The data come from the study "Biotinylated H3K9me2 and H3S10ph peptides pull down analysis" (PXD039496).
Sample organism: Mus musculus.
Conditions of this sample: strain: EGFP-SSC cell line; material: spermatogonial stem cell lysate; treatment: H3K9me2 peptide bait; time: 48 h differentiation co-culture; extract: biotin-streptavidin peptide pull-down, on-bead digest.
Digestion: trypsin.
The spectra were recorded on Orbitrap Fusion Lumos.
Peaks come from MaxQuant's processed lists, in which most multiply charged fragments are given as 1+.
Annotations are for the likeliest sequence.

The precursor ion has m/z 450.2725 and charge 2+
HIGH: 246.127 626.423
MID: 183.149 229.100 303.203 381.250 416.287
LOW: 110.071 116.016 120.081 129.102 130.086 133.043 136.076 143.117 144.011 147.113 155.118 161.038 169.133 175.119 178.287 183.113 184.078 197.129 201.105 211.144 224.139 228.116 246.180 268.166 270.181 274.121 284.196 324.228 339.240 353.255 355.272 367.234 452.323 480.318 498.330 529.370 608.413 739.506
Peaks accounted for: 246.13 a2, 626.42 y6, 416.29 y4, 183.15 int. LP-28, 303.20 y3, 381.25 int. PILG, 211.14 int. LP, 133.04 a1, 147.11 y1, 480.32 int. PILGV, 324.23 int. LPI, 529.37 y5, 129.10 y1-18, 274.12 b2, 130.09 y1-17, 246.18 y2, 284.20 int. ILG, 739.51 y7, 270.18 int. LGV
Candidate sequences:
1. C[Carbamidomethyl]LPILGVK (prob. 99%)
Monoisotopic mass: 898.5310 Da
Precursor error: -0.6 ppm
Intensity explained: 77%
Bonds covered: 7 of 7
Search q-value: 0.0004
Protein match: Ribosome biogenesis protein NSA2 homolog (Nsa2, Q9CR47)
Protein positions: 193-200
Organism: Mus musculus
Observed mass: 898.530 Da
Termini: one end was not made by the enzyme
Residues whose order the peaks leave open: none